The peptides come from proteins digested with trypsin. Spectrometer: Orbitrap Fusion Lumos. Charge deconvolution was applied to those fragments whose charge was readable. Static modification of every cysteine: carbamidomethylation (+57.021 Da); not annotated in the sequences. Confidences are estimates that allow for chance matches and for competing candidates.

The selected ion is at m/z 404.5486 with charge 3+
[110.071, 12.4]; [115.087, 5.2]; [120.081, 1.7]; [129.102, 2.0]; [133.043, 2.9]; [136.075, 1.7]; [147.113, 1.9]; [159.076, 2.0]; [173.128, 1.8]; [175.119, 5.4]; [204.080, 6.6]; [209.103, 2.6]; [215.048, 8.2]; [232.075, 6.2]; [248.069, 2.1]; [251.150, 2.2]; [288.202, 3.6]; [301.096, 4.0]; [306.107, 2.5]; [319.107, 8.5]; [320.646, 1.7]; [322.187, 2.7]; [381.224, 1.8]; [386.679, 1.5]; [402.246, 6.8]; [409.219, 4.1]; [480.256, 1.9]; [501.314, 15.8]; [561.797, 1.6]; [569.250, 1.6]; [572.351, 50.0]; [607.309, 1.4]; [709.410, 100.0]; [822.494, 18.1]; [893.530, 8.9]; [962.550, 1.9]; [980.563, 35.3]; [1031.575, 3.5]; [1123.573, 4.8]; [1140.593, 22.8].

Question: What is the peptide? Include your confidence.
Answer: ACSAIHAVNLR 99%

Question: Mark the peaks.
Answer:
709.410: y6
572.351: y5
980.563: y9
1140.593: y10
822.494: y7
501.314: y4
110.071: immonium H
893.530: y8
319.107: b3
402.246: y3
204.080: a2
232.075: b2
175.119: y1
1123.573: y10-NH3
409.219: internal-SAIH
301.096: b3-H2O
288.202: y2
133.043: immonium C(cam)
322.187: internal-AIH
209.103: internal-HA
251.150: internal-IH
248.069: internal-CS
159.076: internal-SA
962.550: y9-H2O
320.646: b6^2
561.797: y10-H2O^2